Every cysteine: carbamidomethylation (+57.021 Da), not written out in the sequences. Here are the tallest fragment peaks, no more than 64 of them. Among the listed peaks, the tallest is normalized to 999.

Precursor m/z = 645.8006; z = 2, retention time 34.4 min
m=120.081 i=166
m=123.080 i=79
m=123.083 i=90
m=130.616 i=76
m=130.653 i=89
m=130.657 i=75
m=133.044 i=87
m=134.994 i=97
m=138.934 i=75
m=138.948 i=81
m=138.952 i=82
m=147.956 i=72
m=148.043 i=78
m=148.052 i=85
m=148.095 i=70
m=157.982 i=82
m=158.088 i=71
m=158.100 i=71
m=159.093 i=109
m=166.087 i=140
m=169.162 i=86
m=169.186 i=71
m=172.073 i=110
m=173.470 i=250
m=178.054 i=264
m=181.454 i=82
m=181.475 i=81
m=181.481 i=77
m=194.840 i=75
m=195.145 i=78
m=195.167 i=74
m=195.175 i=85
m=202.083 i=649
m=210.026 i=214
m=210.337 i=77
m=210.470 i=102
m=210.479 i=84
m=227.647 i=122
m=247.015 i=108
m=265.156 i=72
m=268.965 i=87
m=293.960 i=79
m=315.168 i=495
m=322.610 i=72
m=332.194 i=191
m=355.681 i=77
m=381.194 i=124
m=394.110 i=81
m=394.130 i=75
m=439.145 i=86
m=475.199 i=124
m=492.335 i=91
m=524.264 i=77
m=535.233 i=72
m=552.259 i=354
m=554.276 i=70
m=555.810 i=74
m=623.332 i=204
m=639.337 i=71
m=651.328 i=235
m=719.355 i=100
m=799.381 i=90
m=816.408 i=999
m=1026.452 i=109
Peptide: SNLCPPWGNVF
Estimated probability: 99%
Other contenders: none in contention
Modified residues: only the fixed ones
Formula: C59H83N15O16S
Error: +0.3 ppm
Matched intensity: 46%
Stretches of unproven order: S1-N2, P6-N9
Annotated peaks: y7 (816.408); b2 (202.083); b3 (315.168); int PPWGN (552.259); int PPWGNV (651.328); immonium F (120.081); y1 (166.087); int PPW (381.194); b4 (475.199); immonium W (159.093); b9 (1026.452); y6 (719.355); y7-NH3 (799.381); immonium C(cam) (133.044); y2 (265.156); int PWGNV (554.276)

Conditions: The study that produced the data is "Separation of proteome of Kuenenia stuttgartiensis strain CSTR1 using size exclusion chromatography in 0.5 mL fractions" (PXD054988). Source species: Candidatus Kuenenia stuttgartensis. Experimental condition: run type: fraction series; strain: CSTR1; material: cell extract; extract: size exclusion fraction F4 (0.5 mL); fraction: F4. Proteolysis was carried out with trypsin. Instrument and fragmentation method: Orbitrap Fusion, HCD.